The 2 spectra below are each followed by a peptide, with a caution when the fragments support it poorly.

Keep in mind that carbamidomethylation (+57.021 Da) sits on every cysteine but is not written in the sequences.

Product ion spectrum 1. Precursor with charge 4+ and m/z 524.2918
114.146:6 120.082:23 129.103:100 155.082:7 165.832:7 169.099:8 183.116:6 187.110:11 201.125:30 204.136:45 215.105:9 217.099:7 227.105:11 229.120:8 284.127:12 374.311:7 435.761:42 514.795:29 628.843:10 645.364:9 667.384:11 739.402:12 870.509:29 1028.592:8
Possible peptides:
#1 VDLKGPEVDISAPKVNIDGK [90%]
Precursor mass error: +0.6 ppm
Bond coverage: 7 of 19
Peak assignments:
129.103,y1-H2O
155.082,internal GP
169.099,internal AP
183.116,internal IS-H2O
187.110,a2
201.125,internal IS
204.136,y2
215.105,b2
227.105,internal PE
229.120,internal DL
284.127,internal GPE
435.761,y8^2
514.795,y10^2
628.843,y12^2
645.364,y6
667.384,internal PKVNID
739.402,b7
870.509,y8
1028.592,y10

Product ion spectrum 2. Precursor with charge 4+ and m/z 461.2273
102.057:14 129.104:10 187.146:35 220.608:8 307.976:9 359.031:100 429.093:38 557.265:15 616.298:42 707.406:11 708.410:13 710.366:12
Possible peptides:
#1 KSLGDDISSETSGDFRK [60%]
Peak assignments:
102.057,Imm-E
129.104,y1-H2O
557.265,y10^2
616.298,b6

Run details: Sample: Mus musculus. The digesting enzyme was trypsin. Spectra were acquired on Q Exactive.